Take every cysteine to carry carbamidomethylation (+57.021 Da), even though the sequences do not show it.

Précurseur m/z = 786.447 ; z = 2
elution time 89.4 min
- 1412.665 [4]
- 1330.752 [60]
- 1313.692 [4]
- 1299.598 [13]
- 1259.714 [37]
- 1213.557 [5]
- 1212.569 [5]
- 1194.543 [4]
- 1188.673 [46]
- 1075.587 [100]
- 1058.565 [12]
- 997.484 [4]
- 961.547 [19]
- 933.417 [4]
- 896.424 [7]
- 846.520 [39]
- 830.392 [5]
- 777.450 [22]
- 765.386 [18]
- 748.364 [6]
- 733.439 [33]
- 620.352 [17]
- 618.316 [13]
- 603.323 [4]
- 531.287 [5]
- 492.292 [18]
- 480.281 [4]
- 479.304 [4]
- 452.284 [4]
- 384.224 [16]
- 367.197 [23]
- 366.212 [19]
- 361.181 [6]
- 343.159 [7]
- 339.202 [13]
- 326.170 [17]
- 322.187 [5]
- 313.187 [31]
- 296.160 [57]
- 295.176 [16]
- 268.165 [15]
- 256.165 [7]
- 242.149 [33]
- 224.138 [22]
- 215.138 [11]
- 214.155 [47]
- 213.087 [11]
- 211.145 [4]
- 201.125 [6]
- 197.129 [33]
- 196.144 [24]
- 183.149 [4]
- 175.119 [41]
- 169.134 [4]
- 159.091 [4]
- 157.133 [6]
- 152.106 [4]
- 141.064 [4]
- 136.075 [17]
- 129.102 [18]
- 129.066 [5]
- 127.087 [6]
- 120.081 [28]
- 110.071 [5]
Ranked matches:
1) QLAAINDILQGLFR | 99%
Chemical formula: C71H118N20O20
Calculated monoisotopic mass: 1570.8831 Da
Organism: Dreissena polymorpha
Measured neutral mass: 1570.879 Da
Stretches of unproven order: Q1-L2, G11-L12
Peak annotations: y9 = 1075.59; y12 = 1330.75; b3-NH3 = 296.16; a2 = 214.16; y10 = 1188.67; y1 = 175.12; y7 = 846.52; y11 = 1259.71; b2 = 242.15; y6 = 733.44; b3 = 313.19; immonium F = 120.08; b4-NH3 = 367.20; precursor-H2O²⁺ = 777.45; b2-H2O = 224.14; y8 = 961.55; b4-H2O = 366.21; y4 = 492.29; y5 = 620.35; b4 = 384.22; b3-H2O = 295.18; y9-NH3 = 1058.57; int LAA = 256.17; int IND = 343.16; y2 = 322.19; y5-NH3 = 603.32; b5-NH3 = 480.28

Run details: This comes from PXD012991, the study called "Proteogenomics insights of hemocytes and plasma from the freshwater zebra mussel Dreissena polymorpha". The sample was obtained from Dreissena polymorpha. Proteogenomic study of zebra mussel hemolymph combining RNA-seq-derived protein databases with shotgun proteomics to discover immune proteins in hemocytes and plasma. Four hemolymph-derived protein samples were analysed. Proteins were digested with trypsin. Mass spectrometer used: Q Exactive.